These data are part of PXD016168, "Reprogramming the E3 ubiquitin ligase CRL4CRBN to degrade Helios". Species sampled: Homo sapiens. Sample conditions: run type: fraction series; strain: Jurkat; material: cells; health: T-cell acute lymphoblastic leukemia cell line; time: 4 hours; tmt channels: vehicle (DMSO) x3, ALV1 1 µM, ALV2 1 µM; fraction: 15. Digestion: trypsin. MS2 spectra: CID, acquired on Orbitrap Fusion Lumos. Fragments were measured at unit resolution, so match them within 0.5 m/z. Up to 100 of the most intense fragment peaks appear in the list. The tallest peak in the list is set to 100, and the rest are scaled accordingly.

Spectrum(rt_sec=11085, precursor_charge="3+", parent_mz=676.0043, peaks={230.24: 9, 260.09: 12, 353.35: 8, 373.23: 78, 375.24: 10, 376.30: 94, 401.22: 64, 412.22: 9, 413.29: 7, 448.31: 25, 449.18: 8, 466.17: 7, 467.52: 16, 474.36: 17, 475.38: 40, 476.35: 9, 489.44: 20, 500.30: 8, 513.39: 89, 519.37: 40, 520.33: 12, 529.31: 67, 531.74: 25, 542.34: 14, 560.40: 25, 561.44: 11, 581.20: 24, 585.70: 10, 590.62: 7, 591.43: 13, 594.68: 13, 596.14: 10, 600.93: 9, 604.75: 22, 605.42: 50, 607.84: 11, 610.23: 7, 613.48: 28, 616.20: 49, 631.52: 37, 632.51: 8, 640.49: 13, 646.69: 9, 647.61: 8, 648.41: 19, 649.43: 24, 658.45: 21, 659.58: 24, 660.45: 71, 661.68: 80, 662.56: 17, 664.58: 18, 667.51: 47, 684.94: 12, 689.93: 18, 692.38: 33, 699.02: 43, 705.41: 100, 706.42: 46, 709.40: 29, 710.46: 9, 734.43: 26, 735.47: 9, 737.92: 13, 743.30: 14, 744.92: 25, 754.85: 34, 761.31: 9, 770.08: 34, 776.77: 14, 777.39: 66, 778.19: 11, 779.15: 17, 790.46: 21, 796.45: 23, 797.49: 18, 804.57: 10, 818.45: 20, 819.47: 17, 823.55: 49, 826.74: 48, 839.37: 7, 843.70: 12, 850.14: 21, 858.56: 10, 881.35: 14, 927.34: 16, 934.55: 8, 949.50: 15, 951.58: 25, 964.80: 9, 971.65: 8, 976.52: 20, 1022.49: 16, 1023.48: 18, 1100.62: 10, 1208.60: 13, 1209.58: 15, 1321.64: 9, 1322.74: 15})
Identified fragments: y(3) at 448.31, y(4) at 519.37, y(5) at 705.41, y(5)^2 at 353.35, y(6) at 818.45, y(9)^2 at 616.20, y(10)^2 at 659.58, b(6) at 610.23, b(7) at 709.40, b(8) at 796.45, b(10) at 1022.49, b(11) at 1208.60, b(11)^2 at 604.75, b(12) at 1321.64, b(12)^2 at 661.68, b(13)^2 at 754.85, b(7)-NH3 at 692.38, y(3) iso1 at 449.18, y(4) iso1 at 520.33, y(5) iso1 at 706.42, b(7) iso1 at 710.46
Ranking: {"NPAAQQVSPEWIWAC(+57.02)IR": "99%"}
Modified residues: carbamidomethylation on C15 | Chemical formula: C91H136N26O25S | Calculated mass: 2024.9891 Da | Precursor error: +1.0 ppm | Bonds covered: 8 of 16 | From protein: DNA ligase 3 (LIG3, P49916) | Residues: 985-1001 | Species: Homo sapiens | Neutral mass: 2024.991 Da | Residues the ladder does not order: N1-Q6, P9-E10, C15-R17